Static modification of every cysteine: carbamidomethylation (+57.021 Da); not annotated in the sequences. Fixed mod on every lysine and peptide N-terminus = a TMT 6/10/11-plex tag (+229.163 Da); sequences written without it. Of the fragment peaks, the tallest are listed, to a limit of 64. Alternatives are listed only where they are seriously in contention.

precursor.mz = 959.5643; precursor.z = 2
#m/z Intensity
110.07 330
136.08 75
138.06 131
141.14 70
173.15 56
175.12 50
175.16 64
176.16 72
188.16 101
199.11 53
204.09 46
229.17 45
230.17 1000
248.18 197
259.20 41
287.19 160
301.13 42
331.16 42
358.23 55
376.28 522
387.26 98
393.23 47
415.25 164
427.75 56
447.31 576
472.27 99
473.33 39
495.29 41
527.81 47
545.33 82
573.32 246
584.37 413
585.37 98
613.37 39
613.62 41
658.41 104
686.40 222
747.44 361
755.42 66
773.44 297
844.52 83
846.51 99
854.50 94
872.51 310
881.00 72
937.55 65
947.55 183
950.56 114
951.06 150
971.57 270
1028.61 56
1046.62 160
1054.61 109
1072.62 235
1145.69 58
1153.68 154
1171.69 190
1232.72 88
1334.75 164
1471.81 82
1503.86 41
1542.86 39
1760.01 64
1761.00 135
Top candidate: GQGTLSVVTVYHAK, probability 0.99
PTMs: only the fixed ones
Formula: C81[13C]8H146N20[15N]2O24
Calculated monoisotopic mass: 1917.1089 Da
Mass error: +2.7 ppm
Taxon: Bos taurus
Order not shown by the fragments: none
Fragment matches: {"230.17": "intact tag", "447.31": "y2", "376.28": "y1", "584.37": "y3", "747.44": "y4", "110.07": "H immonium", "872.51": "b7", "773.44": "b6", "971.57": "b8", "573.32": "b4", "1072.62": "b9", "686.40": "b5", "1171.69": "b10", "947.55": "y6", "415.25": "b2", "1334.75": "b11", "1046.62": "y7", "287.19": "b1", "1153.68": "b10-H2O", "951.06": "precursor-NH3++", "950.56": "precursor-H2O++", "1054.61": "b9-H2O", "658.41": "a5", "472.27": "b3", "846.51": "y5", "387.26": "a2", "854.50": "b7-H2O", "1232.72": "y9", "1471.81": "b12", "545.33": "a4", "136.08": "Y immonium", "755.42": "b6-H2O", "1145.69": "y8", "1028.61": "y7-H2O", "301.13": "int(YH)", "259.20": "a1", "1542.86": "b13"}

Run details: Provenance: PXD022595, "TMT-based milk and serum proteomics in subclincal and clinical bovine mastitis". Sample source (organism): Bos taurus. Experimental condition: material: serum. Protease: trypsin. Source instrument: Q Exactive.